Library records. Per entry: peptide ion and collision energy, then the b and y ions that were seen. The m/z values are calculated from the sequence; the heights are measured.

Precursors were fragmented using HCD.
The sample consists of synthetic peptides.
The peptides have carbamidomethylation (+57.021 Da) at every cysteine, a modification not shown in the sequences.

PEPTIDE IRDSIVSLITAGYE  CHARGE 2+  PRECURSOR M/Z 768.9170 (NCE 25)
148.060	398	y1
270.192	19	b2
311.124	916	y2
368.145	496	y3
385.219	7	b3
386.222	28	b7²⁺
439.182	446	y4
442.764	159	b8²⁺
472.251	21	b4
499.306	176	b9²⁺
540.230	795	y5
549.830	317	b10²⁺
585.336	251	b5
585.348	251	b11²⁺
613.859	476	b12²⁺
653.314	212	y6
684.404	460	b6
695.390	114	b13²⁺
766.398	34	y7
771.436	148	b7
853.430	64	y8
884.520	466	b8
952.499	29	y9
997.604	999	b9
1098.652	384	b10
1169.689	530	b11
1226.710	811	b12
1389.774	57	b13

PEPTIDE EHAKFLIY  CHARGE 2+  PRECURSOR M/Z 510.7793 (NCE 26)
182.081	999	y1
267.109	556	b2
295.165	574	y2
338.146	130	b3
363.700	186	b6²⁺
420.242	620	b7²⁺
446.258	370	y7²⁺
466.241	47	b4
555.318	34	y4
613.309	97	b5
683.413	181	y5
726.393	763	b6
754.450	644	y6
839.477	446	b7

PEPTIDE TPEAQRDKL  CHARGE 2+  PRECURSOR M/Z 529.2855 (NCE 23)
199.108	116	b2
260.197	109	y2
328.150	115	b3
399.187	56	b4
430.235	278	y7²⁺
463.738	999	b8²⁺
478.762	740	y8²⁺
531.325	40	y4
659.383	107	y5
730.421	225	y6
798.374	141	b7
859.463	225	y7

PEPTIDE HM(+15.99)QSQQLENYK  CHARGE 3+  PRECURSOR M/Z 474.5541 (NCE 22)
147.113	46	y1
207.084	22	b3²⁺
250.600	165	b4²⁺
277.134	6	y4²⁺
285.102	67	b2
310.176	69	y2
314.629	340	b5²⁺
333.676	121	y5²⁺
378.658	343	b6²⁺
397.706	87	y6²⁺
413.160	270	b3
424.219	173	y3
435.200	80	b7²⁺
461.735	19	y7²⁺
499.722	10	b8²⁺
500.192	328	b4
505.251	14	y8²⁺
553.262	789	y4
628.251	358	b5
638.275	17	b10²⁺
666.346	999	y5
756.309	293	b6
794.404	663	y6
869.393	11	b7
922.463	23	y7
1112.479	6	b9

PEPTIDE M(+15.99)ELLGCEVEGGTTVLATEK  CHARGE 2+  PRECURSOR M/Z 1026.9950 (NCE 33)
147.113	72	y1
276.155	26	y2
277.085	598	b2
377.203	177	y3
390.169	999	b3
448.240	243	y4
503.253	34	b4
560.275	22	b5
561.324	265	y5
660.393	74	y6
761.440	92	y7
849.348	33	b7
862.488	22	y8
919.509	76	y9
948.417	20	b8
976.531	267	y10
1105.573	323	y11
1204.642	145	y12
1333.685	95	y13
1493.715	60	y14
1550.737	235	y15
1663.821	33	y16

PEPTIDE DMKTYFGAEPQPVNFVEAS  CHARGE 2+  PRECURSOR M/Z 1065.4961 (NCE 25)
106.050	83	y1
177.087	35	y2
306.130	149	y3
375.170	80	b3
405.198	110	y4
476.217	85	b4
552.266	113	y5
639.281	162	b5
666.309	161	y6
732.845	42	b13²⁺
765.378	36	y7
786.349	328	b6
789.867	131	b14²⁺
843.371	63	b7
862.430	655	y8
863.401	730	b15²⁺
912.935	326	b16²⁺
914.408	398	b8
977.456	278	b17²⁺
990.489	40	y9
1012.975	260	b18²⁺
1043.450	999	b9
1087.542	804	y10
1140.503	54	b10
1216.584	150	y11
1268.562	577	b11
1344.643	62	y13
1464.683	133	b13

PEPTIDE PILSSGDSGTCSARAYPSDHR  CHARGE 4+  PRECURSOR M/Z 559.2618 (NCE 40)
156.593	9	y2²⁺
175.119	206	y1
211.144	267	b2
306.148	49	y5²⁺
312.178	999	y2
324.228	75	b3
411.260	37	b4
427.205	30	y3
493.225	14	y13³⁺
498.292	11	b5
501.249	11	y8²⁺
514.237	51	y4
536.768	23	y9²⁺
555.314	22	b6
580.284	95	y10²⁺
611.290	182	y5
660.299	172	y11²⁺
670.341	69	b7
695.325	12	b14²⁺
710.823	60	y12²⁺
739.334	88	y13²⁺
774.353	61	y6
782.850	53	y14²⁺
814.394	14	b9
840.363	12	y15²⁺
845.390	25	y7
868.874	14	y16²⁺
912.390	23	y17²⁺
955.906	16	y18²⁺

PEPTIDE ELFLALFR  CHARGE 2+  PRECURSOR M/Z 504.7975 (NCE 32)
175.119	118	y1
243.134	246	b2
253.658	2	y4²⁺
310.200	16	y5²⁺
322.187	160	y2
383.734	9	y6²⁺
390.202	57	b3
435.271	337	y3
503.286	3	b4
506.309	999	y4
574.324	5	b5
619.393	579	y5
766.461	633	y6
879.545	16	y7

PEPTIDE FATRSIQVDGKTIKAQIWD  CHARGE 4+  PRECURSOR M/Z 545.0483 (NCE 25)
134.045	914	y1
219.113	270	b2
320.124	407	y2
338.692	56	b6²⁺
402.722	189	b7²⁺
487.769	102	y8²⁺
501.272	61	y13³⁺
509.769	168	b9²⁺
538.966	520	y14³⁺
539.642	175	b15³⁺
563.294	69	b5
580.327	162	y10²⁺
582.328	99	b16³⁺
620.023	618	b17³⁺
653.693	999	y17³⁺
676.378	340	b6
677.372	799	y18³⁺
682.049	270	b18³⁺
687.375	330	y12²⁺
709.394	197	b13²⁺
751.404	242	y13²⁺
804.436	177	b7

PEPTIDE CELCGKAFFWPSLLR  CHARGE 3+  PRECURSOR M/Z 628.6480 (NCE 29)
175.119	75	y1
290.081	184	b2
293.190	196	y5²⁺
386.229	43	y6²⁺
403.165	73	b3
488.319	107	y4
585.372	999	y5
661.374	73	y11²⁺
741.390	137	y12²⁺
771.451	226	y6
797.932	269	y13²⁺
918.520	120	y7
966.417	68	b8
1065.588	59	y8
1113.486	118	b9
1136.625	48	y9
1299.565	47	b10

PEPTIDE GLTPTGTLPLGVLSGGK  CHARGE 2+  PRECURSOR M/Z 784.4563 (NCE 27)
147.113	8	y1
171.113	112	b2
204.134	9	y2
261.156	23	y3
272.160	113	b3
348.188	41	y4
369.213	4	b4
414.253	6	y9²⁺
461.272	66	y5
470.261	87	b5
527.282	14	b6
560.340	8	y6
600.353	11	y13²⁺
617.362	38	y7
628.330	18	b7
648.880	999	y14²⁺
699.404	227	y15²⁺
730.446	10	y8
741.414	34	b8
827.499	459	y9
940.583	88	y10
951.551	3	b10
1008.572	3	b11
1041.630	50	y11
1098.652	124	y12
1107.641	9	b12
1199.699	66	y13
1296.752	198	y14
1397.800	9	y15

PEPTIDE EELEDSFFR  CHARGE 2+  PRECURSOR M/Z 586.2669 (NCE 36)
175.119	271	y1
259.092	325	b2
322.187	196	y2
336.161	12	y5²⁺
469.256	171	y3
556.288	948	y4
671.315	999	y5
800.357	877	y6
913.441	624	y7
1042.484	45	y8

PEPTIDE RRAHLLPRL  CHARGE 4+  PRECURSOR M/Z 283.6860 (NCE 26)
174.440	40	b4³⁺
192.627	24	b3²⁺
193.132	45	y3²⁺
212.135	22	b5³⁺
261.156	999	b4²⁺
288.203	38	y2
317.698	342	b5²⁺
384.247	52	b3
385.256	874	y3
498.340	83	y4
521.306	114	b4

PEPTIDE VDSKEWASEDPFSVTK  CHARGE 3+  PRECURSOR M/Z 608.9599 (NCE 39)
147.113	236	y1
215.103	284	b2
248.160	564	y2
302.135	11	b3
339.695	220	y6²⁺
347.229	191	y3
373.179	22	b6²⁺
408.698	13	b7²⁺
430.230	34	b4
434.261	518	y4
559.272	125	b5
581.329	257	y5
678.382	999	y6
745.352	67	b6
793.409	151	y7
816.389	64	b7
903.421	18	b8
922.452	41	y8
1009.484	100	y9
1080.521	65	y10
1147.490	9	b10
1266.600	30	y11
1395.643	17	y12